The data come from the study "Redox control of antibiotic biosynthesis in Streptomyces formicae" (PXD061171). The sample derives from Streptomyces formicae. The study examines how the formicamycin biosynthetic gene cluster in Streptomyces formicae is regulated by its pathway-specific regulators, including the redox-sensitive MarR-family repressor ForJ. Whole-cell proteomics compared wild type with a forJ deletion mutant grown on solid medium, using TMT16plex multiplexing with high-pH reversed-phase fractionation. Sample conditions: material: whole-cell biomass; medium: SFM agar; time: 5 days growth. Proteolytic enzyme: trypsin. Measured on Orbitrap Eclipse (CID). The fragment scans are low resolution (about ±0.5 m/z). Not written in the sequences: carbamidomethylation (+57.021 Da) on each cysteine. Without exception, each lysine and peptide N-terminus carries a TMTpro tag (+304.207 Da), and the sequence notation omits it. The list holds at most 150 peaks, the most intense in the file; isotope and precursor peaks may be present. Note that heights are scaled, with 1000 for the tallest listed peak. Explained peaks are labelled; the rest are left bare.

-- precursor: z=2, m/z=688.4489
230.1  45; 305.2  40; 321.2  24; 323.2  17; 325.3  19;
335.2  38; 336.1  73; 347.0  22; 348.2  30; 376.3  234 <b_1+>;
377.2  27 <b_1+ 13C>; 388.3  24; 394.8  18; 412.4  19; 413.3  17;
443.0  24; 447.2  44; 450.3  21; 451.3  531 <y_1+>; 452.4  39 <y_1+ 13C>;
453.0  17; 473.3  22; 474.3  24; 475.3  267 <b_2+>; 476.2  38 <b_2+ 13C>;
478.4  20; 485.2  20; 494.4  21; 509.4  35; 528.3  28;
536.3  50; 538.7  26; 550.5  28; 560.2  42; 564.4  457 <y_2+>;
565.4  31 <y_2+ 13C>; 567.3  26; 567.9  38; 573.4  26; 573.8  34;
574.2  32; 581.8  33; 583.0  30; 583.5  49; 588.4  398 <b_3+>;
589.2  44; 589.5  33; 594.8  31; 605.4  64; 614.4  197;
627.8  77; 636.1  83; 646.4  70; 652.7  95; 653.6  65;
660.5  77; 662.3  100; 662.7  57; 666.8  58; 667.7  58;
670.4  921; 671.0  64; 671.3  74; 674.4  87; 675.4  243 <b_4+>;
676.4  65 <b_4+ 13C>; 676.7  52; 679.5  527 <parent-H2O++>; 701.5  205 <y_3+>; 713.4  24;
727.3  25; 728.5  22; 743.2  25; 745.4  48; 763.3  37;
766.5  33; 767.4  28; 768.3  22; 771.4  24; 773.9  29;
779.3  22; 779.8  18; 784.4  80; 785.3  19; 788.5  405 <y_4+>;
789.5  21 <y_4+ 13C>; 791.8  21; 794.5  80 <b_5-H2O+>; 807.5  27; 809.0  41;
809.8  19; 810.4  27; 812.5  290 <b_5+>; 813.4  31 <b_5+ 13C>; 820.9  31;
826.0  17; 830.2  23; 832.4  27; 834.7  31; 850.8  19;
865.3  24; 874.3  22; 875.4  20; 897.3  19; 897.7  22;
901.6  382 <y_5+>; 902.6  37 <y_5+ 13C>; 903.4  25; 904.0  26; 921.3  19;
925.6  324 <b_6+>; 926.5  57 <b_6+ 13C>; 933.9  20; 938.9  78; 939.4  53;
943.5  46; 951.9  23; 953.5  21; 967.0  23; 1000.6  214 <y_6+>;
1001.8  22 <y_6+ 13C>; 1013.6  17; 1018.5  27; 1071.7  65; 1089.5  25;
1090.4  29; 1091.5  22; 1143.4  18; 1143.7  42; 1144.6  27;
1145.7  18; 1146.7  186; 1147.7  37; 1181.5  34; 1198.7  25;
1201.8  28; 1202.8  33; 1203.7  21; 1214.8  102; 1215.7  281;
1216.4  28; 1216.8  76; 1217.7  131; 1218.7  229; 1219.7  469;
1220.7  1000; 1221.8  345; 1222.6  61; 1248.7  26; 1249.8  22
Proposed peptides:
1. AVLSHLK	secure
Calculated mass: 1374.8844 Da; Precursor mass error: -0.8 ppm; Explained intensity: 38%; Bond coverage: 6 of 6; Species: Streptomyces formicae; Order not fixed by the main ion series: none